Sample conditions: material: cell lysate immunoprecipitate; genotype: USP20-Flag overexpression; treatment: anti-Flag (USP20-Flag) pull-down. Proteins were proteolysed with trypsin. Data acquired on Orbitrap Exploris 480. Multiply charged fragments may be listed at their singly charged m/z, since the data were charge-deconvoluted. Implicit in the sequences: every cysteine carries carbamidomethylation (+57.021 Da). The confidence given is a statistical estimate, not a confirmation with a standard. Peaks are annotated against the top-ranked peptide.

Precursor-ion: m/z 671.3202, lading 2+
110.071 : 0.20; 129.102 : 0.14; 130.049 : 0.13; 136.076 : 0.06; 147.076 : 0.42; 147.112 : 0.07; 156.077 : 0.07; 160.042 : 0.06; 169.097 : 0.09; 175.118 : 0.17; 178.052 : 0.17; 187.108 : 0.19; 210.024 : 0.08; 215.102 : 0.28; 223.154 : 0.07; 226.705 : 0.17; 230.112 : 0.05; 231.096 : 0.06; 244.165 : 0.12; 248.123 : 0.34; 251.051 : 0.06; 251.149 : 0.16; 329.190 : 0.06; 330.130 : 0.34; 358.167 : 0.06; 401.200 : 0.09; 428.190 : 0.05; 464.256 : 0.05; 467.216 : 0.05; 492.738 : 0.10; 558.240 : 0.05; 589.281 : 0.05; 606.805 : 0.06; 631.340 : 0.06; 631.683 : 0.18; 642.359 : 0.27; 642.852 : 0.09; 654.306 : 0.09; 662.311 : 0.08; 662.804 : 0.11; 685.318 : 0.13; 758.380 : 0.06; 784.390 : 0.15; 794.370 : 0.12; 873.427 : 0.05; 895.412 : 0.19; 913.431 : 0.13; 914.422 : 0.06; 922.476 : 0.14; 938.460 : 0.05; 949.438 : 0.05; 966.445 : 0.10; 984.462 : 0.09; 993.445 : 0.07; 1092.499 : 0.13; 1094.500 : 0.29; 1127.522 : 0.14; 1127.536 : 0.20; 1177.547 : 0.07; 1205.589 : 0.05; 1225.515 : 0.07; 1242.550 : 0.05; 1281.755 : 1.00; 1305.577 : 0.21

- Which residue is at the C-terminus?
  Lysine, i.e. K.

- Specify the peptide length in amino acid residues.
  Length: 12 residues.

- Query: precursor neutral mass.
  Using (m/z − 1.00728) × 2, the mass is 1340.626 Da.

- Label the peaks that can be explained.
  147.112 is y1 +K | 244.165 is y2 +P | 1127.536 is y10 | 215.102 is b2 +VD | 330.130 is b3 +D | 654.306 is b6 +NIP | 129.102 is y1-H2O | 187.108 is a2 | 662.311 is prec-H2O^2 | 662.804 is prec-NH3^2

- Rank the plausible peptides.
  1) VDDNIPEMPSPK - very strong